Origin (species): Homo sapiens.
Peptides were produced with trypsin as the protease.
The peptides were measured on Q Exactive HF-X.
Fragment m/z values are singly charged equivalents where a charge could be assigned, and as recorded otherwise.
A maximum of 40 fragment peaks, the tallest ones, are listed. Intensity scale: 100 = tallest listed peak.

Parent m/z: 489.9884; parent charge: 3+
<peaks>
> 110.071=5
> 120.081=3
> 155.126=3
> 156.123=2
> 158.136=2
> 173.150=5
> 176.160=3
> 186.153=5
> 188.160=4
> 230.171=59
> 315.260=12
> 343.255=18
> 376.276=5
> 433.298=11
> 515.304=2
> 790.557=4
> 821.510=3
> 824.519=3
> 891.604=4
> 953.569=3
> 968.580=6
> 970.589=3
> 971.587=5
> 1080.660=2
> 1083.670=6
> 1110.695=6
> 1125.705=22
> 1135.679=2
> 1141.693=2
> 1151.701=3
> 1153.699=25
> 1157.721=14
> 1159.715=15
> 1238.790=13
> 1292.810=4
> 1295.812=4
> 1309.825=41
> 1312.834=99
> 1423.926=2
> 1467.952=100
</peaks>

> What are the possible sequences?
[TMT6plex]-LFSTK[TMT6plex]GK[TMT6plex]
Match confidence: firm, 99%
Next best: n/a

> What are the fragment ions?
1467.952 parent
230.171 tag ion
1125.705 y6
343.255 b1
315.260 a1
433.298 y2
376.276 y1
891.604 y4
790.557 y3
120.081 immonium F